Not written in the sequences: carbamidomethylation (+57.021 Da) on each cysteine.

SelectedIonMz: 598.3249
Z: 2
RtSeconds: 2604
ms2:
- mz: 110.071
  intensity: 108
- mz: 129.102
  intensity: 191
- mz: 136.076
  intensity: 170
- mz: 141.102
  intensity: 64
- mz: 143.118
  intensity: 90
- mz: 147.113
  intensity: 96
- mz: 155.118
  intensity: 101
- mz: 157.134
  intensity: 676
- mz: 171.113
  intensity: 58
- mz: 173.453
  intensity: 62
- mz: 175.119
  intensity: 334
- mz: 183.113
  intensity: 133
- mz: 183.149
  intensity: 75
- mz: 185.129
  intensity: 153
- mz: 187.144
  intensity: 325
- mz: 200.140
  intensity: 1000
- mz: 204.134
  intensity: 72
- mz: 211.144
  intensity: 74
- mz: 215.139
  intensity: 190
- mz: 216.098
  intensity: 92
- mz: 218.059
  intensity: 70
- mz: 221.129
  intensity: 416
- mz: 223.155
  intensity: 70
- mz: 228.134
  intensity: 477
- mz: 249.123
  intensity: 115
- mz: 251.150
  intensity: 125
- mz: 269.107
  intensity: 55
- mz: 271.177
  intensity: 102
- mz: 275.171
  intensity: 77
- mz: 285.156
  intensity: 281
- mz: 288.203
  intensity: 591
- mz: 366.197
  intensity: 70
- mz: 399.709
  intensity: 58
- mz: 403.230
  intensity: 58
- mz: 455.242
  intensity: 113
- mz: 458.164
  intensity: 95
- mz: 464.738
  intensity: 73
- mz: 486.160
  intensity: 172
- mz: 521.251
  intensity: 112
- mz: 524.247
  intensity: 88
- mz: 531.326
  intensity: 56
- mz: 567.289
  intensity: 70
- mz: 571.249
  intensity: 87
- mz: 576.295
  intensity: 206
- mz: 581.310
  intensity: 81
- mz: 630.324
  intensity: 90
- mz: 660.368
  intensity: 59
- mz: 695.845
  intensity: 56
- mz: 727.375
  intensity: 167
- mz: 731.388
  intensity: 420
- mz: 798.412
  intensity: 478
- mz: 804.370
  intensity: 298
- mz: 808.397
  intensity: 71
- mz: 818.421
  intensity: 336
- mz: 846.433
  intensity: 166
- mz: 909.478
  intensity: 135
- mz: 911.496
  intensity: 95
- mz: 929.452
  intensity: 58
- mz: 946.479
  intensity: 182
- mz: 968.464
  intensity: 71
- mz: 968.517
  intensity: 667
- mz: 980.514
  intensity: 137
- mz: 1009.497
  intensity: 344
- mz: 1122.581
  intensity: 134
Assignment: NIGIAAH(ox)IDAGK (prob. 0.70)
Neutral mass: 1194.635 Da
Peak annotations:
- 110.071: Imm-H
- 129.102: y1-H2O
- 147.113: y1
- 200.140: a2
- 204.134: y2
- 228.134: b2
- 275.171: y3
- 285.156: b3
- 399.709: y8 2+
- 727.375: y7
- 798.412: y8
- 911.496: y9
- 968.517: y10

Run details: Species in the dataset: Sulfurospirillum multivorans and Sulfurospirillum cavolei NBRC 109482. The sample: material: cells; extract: crude extract, short SDS gel cleanup. Proteins were digested with trypsin. Peptides were fragmented with HCD and the spectra were recorded on Orbitrap Fusion.